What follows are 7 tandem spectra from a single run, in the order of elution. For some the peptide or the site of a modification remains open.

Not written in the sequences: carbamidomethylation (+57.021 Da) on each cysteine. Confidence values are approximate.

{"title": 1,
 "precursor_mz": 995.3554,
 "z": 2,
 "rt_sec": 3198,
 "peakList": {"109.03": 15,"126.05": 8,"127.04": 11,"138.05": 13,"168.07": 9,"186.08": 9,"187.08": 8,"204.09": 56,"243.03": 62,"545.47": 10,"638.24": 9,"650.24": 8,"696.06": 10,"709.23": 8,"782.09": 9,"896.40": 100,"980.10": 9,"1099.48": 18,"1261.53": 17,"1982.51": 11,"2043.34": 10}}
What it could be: {"NGS(+79.97)DPASGAPNEYT(+79.97)MYR": "doubtful", "NGSDPAS(+79.97)GAPNEYT(+79.97)MYR": "doubtful", "NGSDPAS(+79.97)GAPNEYTMY(+79.97)R": "doubtful"}
Positional isomers that this scan does not fully resolve.
Assignments for the first candidate:
- 650.24: y4
- 709.23: b7

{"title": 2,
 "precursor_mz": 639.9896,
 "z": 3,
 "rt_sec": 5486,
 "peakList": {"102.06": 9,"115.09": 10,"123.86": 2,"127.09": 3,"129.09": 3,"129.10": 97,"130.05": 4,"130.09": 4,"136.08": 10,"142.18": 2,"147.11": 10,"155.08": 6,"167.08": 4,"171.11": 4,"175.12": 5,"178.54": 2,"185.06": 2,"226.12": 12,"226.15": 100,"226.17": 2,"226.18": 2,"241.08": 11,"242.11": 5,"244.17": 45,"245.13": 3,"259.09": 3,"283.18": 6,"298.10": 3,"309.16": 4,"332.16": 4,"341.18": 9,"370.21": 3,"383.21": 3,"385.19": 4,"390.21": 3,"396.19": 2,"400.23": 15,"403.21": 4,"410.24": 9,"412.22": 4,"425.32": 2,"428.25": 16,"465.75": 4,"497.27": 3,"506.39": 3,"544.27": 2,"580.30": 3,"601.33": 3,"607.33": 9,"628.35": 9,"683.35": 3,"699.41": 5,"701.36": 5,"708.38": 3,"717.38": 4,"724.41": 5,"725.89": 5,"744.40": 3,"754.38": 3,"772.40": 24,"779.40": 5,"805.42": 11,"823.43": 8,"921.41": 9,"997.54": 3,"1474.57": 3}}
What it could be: {"SGPKPFSAPKPQTS(+79.97)PSPK": "fairly confident"}
Mass error: +3.8 ppm; Taxon: Homo sapiens
Assignments:
- 147.11: y1
- 244.17: y2
- 428.25: y4
- 921.41: y8
- 242.11: b3
- 370.21: b4
- 701.36: b7
- 772.40: b8
- 997.54: b10
- 129.10: y1-H2O
- 130.09: y1-NH3
- 226.15: y2-H2O
- 410.24: y4-H2O
- 497.27: y5-H3PO4
- 823.43: y8-H3PO4
- 412.22: y8-H3PO4²⁺
- 725.89: y14-H3PO4²⁺
- 683.35: b7-H2O
- 754.38: b8-H2O
- 744.40: a8
- 607.33: prec-H3PO4³⁺
- 283.18: internal-GPK
- 332.16: internal-PFS
- 628.35: internal-PKPFSA

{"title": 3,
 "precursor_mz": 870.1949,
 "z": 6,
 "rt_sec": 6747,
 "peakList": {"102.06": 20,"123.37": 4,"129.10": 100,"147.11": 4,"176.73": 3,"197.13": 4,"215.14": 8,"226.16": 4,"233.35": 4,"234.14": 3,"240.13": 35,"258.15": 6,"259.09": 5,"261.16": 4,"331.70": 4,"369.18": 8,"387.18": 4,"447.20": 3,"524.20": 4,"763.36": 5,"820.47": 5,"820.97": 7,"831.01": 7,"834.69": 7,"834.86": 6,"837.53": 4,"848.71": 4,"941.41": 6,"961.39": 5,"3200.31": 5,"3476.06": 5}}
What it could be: no reliable match

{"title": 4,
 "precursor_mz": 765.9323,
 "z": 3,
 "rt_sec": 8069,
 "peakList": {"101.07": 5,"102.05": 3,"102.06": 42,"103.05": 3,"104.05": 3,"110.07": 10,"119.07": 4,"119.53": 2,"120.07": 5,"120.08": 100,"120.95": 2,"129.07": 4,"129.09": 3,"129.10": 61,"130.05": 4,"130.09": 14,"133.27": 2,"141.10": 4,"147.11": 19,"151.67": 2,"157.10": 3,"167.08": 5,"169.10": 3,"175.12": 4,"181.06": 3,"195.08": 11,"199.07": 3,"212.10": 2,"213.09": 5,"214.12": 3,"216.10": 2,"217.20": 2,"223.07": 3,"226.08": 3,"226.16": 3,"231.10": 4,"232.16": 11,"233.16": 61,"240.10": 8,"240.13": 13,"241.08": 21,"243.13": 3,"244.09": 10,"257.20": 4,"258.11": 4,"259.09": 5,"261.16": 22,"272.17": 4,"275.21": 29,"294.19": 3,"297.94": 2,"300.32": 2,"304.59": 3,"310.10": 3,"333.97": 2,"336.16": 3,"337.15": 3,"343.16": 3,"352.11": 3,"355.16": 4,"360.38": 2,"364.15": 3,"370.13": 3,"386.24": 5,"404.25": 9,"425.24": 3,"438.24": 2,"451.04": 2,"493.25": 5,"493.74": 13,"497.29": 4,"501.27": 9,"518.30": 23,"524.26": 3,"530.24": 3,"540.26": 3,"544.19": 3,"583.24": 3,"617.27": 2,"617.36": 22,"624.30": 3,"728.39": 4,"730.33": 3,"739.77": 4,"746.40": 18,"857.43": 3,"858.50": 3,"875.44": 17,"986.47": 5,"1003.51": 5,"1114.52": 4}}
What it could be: none found

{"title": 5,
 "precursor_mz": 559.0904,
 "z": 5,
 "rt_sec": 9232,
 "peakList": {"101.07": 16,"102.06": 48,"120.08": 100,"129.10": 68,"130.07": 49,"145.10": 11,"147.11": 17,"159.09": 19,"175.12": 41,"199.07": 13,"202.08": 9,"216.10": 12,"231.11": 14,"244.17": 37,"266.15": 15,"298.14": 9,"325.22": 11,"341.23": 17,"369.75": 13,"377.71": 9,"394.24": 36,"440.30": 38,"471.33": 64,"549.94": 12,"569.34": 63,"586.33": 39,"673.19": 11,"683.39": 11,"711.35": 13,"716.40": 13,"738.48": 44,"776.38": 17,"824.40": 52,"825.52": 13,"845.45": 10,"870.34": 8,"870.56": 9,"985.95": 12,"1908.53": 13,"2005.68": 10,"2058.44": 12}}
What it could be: {"KPPAPPS(+79.97)PVQSQSPSTNWSPAVPVKK": "tentative", "KPPAPPSPVQSQS(+79.97)PSTNWSPAVPVKK": "doubtful"}
Positional isomers that this scan does not fully resolve.
Assignments for the first candidate:
- 147.11: y1
- 471.33: y4
- 738.48: y7
- 369.75: y7²⁺
- 825.52: y8
- 394.24: b4
- 129.10: y1-H2O
- 377.71: b8-H3PO4²⁺
- 266.15: internal-PPA
- 325.22: internal-PVK
- 101.07: imm. Q
- 159.09: imm. W

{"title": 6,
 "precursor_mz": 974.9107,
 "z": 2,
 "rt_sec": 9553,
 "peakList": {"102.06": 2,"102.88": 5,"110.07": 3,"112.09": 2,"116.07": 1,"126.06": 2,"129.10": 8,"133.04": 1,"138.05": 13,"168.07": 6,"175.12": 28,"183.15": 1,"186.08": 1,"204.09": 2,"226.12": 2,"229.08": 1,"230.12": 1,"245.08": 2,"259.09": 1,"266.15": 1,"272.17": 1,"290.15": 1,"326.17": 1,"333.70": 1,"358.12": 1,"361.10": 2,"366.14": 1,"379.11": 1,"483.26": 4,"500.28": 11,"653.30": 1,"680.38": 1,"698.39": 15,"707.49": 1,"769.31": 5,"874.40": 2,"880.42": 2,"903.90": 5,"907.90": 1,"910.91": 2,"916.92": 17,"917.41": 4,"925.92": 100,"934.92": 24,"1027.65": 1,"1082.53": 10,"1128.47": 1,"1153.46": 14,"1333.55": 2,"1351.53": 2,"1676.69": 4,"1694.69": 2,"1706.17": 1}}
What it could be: {"MSCFSRPSMS(+79.97)PTPLDR": "leaning", "MSCFSRPS(+79.97)MSPTPLDR": "doubtful"}
Positional isomers that this scan does not fully resolve.
Taxon: Homo sapiens
Assignments for the first candidate:
- 175.12: y1
- 290.15: y2
- 500.28: y4
- 698.39: y6
- 379.11: b3
- 769.31: b6
- 483.26: y4-NH3
- 680.38: y6-H2O
- 1082.53: y10-H3PO4
- 361.10: b3-H2O
- 1153.46: b10-H3PO4
- 925.92: prec-H3PO4²⁺
- 326.17: internal-PLD
- 112.09: imm. R-NH3
- 133.04: imm. C(cam)

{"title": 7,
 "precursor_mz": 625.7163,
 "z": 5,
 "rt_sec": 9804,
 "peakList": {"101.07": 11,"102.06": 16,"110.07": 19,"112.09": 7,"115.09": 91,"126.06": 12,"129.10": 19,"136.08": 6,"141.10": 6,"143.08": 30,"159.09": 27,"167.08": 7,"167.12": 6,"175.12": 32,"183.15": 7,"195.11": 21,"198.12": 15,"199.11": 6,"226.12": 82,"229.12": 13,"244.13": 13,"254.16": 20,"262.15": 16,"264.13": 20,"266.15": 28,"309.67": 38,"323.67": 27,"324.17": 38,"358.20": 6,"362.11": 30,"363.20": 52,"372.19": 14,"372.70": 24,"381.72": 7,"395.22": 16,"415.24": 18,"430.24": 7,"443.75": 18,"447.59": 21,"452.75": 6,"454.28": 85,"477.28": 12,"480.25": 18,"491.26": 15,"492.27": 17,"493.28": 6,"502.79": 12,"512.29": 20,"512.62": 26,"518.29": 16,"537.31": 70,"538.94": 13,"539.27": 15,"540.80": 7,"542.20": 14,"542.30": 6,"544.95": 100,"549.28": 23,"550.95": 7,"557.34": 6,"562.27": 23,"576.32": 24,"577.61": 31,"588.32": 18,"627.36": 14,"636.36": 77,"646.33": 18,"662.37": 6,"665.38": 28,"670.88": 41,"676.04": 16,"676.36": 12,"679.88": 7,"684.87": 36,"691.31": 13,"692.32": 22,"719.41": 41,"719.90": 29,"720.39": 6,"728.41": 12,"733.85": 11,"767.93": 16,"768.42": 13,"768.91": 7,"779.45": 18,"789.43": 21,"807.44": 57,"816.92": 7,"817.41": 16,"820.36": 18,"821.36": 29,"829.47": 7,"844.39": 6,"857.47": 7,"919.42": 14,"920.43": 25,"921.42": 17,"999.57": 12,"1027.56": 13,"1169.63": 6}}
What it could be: {"AATAARPPAPPPAPQPPS(+79.97)PTPS(+79.97)PPRPTLAR": "fairly confident"}
Mass error: +1.0 ppm; Taxon: Homo sapiens
Assignments:
- 175.12: y1
- 557.34: y5
- 454.28: y8²⁺
- 577.61: y15³⁺
- 143.08: b2
- 244.13: b3
- 542.30: b6
- 807.44: b9
- 452.75: b10²⁺
- 1169.63: b13
- 537.31: y10-H3PO4²⁺
- 636.36: y12-H3PO4²⁺
- 816.92: y15-H3PO4²⁺
- 921.42: y16-NH3²⁺
- 226.12: b3-H2O
- 789.43: b9-H2O
- 395.22: b9-H2O²⁺
- 443.75: b10-H2O²⁺
- 492.27: b11-H2O²⁺
- 540.80: b12-H2O²⁺
- 576.32: b13-H2O²⁺
- 115.09: a2
- 779.45: a9
- 266.15: internal-PPA
- 362.11: internal-PPS(+79.97)
- 363.20: internal-PPAP
- 491.26: internal-PPAPQ
- 588.32: internal-PPPAPQ
- 101.07: imm. Q
- 112.09: imm. R-NH3

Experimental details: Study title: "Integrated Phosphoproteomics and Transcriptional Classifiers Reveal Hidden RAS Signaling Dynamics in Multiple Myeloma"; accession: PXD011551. The sample was taken from Homo sapiens. The protease here was trypsin. Fragment spectra were generated by HCD and measured on Q Exactive Plus.